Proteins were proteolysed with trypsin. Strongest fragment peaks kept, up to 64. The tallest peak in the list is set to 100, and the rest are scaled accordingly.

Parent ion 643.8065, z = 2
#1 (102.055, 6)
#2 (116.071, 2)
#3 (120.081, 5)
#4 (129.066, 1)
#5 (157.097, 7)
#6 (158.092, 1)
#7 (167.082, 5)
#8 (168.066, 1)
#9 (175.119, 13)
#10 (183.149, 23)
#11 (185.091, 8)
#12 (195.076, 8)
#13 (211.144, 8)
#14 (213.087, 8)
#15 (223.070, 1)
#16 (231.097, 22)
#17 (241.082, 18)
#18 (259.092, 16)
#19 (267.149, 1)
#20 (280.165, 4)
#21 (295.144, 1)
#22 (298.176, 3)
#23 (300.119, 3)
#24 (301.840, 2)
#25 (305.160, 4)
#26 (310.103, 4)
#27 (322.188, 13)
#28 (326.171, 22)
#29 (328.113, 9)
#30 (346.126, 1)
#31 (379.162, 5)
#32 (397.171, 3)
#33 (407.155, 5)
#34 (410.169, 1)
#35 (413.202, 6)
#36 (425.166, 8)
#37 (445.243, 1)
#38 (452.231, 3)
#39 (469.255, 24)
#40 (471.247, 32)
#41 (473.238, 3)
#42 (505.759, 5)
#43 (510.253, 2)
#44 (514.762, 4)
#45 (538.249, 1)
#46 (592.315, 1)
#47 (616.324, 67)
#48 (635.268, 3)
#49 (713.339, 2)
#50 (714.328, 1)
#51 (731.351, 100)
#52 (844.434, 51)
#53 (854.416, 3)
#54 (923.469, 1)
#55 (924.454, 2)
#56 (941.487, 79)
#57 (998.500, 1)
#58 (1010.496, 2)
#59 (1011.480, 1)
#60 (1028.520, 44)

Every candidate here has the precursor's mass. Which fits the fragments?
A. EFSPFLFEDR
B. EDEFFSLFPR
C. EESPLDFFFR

C fits best. Counting the matched b and y ions gives 4 for A, 1 for B and 12 for C.

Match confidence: 99%
Fragment matches: a1 102.055, Imm-F 120.081, int SP-CO 157.097, y1-NH3 158.092, int SP-H2O 167.082, y1 175.119, int PL-CO 183.149, int SP 185.091, int PL 211.144, a2 231.097, b2-H2O 241.082, b2 259.092, int FF-CO 267.149, int SPL-H2O 280.165, int FF 295.144, int SPL 298.176, y2-NH3 305.160, y2 322.188, int PLD 326.171, b3-H2O 328.113, b3 346.126, int DFF 410.169, int SPLD 413.202, b4-H2O 425.166, y3-NH3 452.231, y3 469.255, y7++ 471.247, int PLDF 473.238, y8-H2O++ 505.759, y8++ 514.762, b5-H2O 538.249, y4 616.324, y5-H2O 713.339, y5-NH3 714.328, y5 731.351, y6 844.434, y7-H2O 923.469, y7-NH3 924.454, y7 941.487, y8 1028.520